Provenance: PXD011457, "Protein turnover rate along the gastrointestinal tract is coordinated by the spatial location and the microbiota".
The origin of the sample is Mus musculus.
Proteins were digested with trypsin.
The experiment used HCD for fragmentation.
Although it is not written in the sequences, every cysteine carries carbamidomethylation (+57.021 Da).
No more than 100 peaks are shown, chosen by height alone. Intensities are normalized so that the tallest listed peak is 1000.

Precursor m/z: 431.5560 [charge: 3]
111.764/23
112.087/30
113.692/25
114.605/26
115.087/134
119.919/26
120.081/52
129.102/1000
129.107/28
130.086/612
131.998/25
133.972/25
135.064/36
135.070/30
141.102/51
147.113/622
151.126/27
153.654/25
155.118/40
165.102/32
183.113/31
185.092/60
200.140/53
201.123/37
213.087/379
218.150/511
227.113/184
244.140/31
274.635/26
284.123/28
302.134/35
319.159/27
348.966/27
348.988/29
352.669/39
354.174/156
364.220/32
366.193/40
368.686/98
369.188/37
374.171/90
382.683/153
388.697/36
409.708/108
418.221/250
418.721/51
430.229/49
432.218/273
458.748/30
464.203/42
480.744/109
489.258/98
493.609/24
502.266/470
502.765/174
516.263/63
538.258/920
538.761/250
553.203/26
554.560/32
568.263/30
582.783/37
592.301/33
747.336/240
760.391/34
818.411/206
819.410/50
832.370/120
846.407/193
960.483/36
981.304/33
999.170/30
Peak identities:
| m/z | ion |
|---|---|
| 147.113 | y1 +K |
| 218.150 | y2 +A |
| 244.140 | b2 +SR |
| 354.174 | b5(2+) +FCR |
| 382.683 | b6(2+) +G |
| 960.483 | b8 +VP |
| 480.744 | b8(2+) |
| 538.258 | b9(2+) +D |
| 129.102 | y1-18 |
| 130.086 | y1-17 |
| 200.140 | y2-18 |
| 201.123 | y2-17 |
| 516.263 | y9-18(2+) |
| 227.113 | b2-17 |
| 747.336 | b6-17 |
| 374.171 | b6-17(2+) |
| 846.407 | b7-17 |
| 185.092 | internal-PD-28 |
| 213.087 | internal-PD |
| 284.123 | internal-PDA |
| 112.087 | immonium R-17 |
| 120.081 | immonium F |
| 538.761 | b9(2+) 13C |
Likeliest peptide: SRFCRGVPDAK 0.99
Formula: C54H89N19O16S
Theoretical neutral mass: 1291.6455 Da
Precursor mass error: +0.5 ppm
Bonds covered: 6 of 10
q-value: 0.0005
Order not fixed by the main ion series: S1-R2, F3-R5, V7-P8